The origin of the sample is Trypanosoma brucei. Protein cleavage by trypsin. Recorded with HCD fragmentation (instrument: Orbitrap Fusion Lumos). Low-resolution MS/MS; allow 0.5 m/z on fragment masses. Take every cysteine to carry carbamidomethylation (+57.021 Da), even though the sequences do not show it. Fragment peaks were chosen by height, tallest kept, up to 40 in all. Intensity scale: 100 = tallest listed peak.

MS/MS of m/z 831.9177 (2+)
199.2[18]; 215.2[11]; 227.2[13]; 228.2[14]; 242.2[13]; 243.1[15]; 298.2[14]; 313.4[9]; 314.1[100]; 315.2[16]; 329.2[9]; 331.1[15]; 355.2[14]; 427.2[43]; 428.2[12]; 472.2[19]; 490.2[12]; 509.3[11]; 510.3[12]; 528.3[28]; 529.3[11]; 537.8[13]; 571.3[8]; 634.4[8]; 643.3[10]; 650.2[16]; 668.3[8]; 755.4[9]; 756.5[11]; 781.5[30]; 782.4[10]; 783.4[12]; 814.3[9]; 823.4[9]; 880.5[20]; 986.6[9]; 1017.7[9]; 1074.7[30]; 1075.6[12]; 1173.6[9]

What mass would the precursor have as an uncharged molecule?
That works out to 1661.821 Da: (m/z − 1.00728) × 2.

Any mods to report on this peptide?
Yep: cyclisation to pyroglutamate on the N-terminus.

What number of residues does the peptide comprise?
15 residues long.

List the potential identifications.
[Gln->pyro-Glu]-QNYTVGHVFSGLTTR
Probability: 0.99

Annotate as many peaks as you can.
634.4 → y6
781.5 → y7
880.5 → y8
1017.7 → y9
509.3 → y9++
1074.7 → y10
537.8 → y10++
490.2 → b4
783.4 → b7
472.2 → b4-H2O
571.3 → b5-H2O
755.4 → a7
1173.6 → b11 or y11
782.4 → y7 isotope
1075.6 → y10 isotope

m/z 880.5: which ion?
The m/z 880.5 peak is y8, meaning the last 8 residues (VFSGLTTR), charge 1+.